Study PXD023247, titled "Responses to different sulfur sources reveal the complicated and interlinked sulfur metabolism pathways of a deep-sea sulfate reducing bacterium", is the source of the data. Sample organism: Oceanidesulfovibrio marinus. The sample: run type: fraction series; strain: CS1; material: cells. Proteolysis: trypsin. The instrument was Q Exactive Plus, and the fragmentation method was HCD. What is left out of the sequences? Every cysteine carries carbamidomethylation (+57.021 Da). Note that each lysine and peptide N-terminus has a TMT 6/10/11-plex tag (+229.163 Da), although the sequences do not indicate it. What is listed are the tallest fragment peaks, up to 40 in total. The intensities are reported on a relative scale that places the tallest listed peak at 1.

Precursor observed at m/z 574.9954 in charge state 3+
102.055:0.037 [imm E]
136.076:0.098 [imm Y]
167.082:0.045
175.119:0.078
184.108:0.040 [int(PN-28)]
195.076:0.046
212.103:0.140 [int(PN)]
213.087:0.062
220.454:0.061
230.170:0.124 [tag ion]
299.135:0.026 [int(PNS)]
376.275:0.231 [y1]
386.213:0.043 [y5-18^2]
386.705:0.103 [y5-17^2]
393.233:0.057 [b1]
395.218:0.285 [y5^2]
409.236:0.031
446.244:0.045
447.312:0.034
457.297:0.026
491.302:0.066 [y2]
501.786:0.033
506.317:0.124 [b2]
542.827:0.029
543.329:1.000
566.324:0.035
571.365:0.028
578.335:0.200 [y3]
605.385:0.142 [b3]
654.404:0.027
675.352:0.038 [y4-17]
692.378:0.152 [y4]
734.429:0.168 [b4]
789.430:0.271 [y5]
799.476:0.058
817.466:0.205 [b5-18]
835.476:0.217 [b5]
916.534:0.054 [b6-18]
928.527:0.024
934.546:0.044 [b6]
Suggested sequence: YLVETVPNSDK
ID confidence: 99%
Chemical formula: C72[13C]8H129N15[15N]2O24
Mass error: +2.2 ppm
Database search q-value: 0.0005
Species: Oceanidesulfovibrio marinus
Precursor neutral mass: 1721.964 Da
Order not shown by the fragments: none